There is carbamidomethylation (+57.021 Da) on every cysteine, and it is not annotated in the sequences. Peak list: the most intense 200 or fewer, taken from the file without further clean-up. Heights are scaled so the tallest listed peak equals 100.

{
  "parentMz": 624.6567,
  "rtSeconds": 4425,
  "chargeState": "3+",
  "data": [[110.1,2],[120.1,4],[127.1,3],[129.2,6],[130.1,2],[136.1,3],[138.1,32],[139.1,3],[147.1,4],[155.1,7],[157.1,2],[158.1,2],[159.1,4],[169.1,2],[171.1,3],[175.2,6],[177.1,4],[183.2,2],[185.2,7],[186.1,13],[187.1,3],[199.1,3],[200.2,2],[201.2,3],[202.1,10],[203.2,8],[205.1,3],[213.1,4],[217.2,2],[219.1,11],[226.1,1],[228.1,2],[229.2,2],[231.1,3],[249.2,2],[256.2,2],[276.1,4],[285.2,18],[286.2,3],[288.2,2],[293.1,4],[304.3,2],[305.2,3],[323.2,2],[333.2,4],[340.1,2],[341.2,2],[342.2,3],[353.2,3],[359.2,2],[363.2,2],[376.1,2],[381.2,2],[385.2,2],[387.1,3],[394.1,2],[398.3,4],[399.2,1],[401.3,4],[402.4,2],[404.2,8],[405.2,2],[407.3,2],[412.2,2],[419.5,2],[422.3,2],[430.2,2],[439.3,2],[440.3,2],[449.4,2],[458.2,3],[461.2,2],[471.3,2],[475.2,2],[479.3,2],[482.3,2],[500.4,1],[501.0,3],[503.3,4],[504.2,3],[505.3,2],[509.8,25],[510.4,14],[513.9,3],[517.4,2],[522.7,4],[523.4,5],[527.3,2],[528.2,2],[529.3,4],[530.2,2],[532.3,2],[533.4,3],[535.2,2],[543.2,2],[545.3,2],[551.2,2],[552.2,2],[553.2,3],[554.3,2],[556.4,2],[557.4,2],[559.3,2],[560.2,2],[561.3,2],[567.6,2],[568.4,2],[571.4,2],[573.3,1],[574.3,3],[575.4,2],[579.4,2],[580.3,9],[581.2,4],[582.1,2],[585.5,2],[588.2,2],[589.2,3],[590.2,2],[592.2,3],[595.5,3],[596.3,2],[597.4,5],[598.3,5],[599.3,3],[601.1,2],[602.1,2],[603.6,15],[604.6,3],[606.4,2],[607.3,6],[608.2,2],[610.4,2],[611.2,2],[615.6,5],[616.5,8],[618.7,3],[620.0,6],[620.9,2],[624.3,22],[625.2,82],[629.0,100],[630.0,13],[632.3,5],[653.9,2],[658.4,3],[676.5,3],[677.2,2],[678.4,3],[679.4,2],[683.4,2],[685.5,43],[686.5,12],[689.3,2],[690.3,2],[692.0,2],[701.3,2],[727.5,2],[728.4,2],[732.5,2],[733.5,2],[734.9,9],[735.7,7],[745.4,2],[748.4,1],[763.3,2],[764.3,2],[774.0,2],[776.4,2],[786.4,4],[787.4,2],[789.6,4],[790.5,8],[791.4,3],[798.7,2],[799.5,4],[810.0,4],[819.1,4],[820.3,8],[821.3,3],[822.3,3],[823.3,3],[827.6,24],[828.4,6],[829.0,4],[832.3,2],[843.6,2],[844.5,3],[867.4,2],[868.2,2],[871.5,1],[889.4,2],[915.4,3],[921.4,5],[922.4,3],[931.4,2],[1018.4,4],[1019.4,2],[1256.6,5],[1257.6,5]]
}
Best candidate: AM[Oxidation]GQVLPDEEQEKLLR
Certainty: 0.99
Elemental formula: C79H134N22O28S | Calculated monoisotopic mass: 1870.9459 Da | Precursor error: +1.3 ppm | Matched intensity: 25% | Protein: Ribosomal biogenesis protein LAS1L (Las1l, A2BE28) | Residues: 471-486 | Protein's organism: Mus musculus | Precursor neutral mass: 1870.948 Da
Marked peaks: 175.2 y1, 288.2 y2, 401.3 y3, 658.4 y5, 786.4 y6, 580.3 y9(2+), 1256.6 y10, 629.0 y10(2+), 685.5 y11(2+), 734.9 y12(2+), 827.6 y14(2+), 219.1 b2, 276.1 b3, 404.2 b4, 503.3 b5, 405.2 b4+i, 787.4 y6+i, 1257.6 y10+i

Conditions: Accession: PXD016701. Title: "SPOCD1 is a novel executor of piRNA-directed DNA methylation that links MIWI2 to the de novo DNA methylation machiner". Sample origin: Mus musculus. Digestion was done with trypsin. The fragmentation method was HCD, and the measurements were made on Orbitrap Fusion Lumos. Fragments were measured at unit resolution, so match them within 0.5 m/z.